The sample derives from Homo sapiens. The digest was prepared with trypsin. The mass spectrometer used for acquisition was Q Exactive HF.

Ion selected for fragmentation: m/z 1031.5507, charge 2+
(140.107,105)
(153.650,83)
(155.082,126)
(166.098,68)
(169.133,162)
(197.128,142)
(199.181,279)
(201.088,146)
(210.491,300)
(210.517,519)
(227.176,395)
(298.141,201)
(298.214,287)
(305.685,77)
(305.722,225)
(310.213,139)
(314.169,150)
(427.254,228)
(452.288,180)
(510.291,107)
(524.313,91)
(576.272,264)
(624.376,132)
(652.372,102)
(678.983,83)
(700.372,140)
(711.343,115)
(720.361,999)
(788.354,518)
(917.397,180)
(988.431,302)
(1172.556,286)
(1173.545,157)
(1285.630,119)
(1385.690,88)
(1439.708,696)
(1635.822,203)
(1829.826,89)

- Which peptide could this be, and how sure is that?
  LLAEPVPGIK(+56.03)AEPDESNAR - good, 90%

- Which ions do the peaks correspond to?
  155.082 [internal-PG], 169.133 [internal-PV-CO], 197.128 [internal-PV], 199.181 [a2], 201.088 [internal-AE], 227.176 [b2], 298.141 [internal-AEP], 298.214 [b3], 314.169 [internal-LAE], 427.254 [b4], 452.288 [internal-PGIK(+56.03)], 524.313 [b5], 576.272 [y5], 711.343 [y13-H2O²⁺], 720.361 [y13²⁺], 788.354 [y7], 917.397 [y8], 988.431 [y9], 1172.556 [y10], 1285.630 [y11], 1439.708 [y13], 1635.822 [y15]

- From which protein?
  Ubiquitin-conjugating enzyme E2 N (UBE2N, P61088), residues 15 to 33; number of other genes with the same peptide: 1.